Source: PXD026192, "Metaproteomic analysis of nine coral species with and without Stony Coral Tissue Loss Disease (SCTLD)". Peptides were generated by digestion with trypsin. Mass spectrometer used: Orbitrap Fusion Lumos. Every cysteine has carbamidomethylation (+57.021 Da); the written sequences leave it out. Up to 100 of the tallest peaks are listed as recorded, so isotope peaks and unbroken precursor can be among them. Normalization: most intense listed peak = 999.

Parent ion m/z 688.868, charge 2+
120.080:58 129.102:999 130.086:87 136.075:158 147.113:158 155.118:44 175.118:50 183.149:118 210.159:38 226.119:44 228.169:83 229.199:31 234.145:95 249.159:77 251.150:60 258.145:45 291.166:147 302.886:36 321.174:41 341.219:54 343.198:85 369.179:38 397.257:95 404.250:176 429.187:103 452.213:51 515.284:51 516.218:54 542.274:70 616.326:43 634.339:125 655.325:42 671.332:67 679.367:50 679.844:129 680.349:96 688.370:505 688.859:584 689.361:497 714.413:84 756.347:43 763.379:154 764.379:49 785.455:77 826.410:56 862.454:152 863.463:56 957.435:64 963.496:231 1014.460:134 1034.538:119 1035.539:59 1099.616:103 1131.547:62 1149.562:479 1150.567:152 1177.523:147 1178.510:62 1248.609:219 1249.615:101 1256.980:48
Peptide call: KVDATVETELGSK
ID confidence: confident, 99%
Competing matches: none close
Modifications: none; Explained intensity: 46%; Bonds covered: 10 of 12; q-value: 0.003; Cleavage: one end was not made by the enzyme; Stretches of unproven order: K1-V2, T8-E9
What each peak is:
- y1-H2O, 129.102
- y1-NH3, 130.086
- y1, 147.113
- b2-H2O, 210.159
- b2, 228.169
- y2, 234.145
- internal LGS, 258.145
- y3, 291.166
- b3, 343.198
- y4, 404.250
- b5, 515.284
- y6-H2O, 616.326
- y6, 634.339
- y7, 763.379
- y7 M+1, 764.379
- y8, 862.454
- y8 M+1, 863.463
- y9, 963.496
- y10, 1034.538
- y10 M+1, 1035.539
- y11-H2O, 1131.547
- y11, 1149.562
- y11 M+1, 1150.567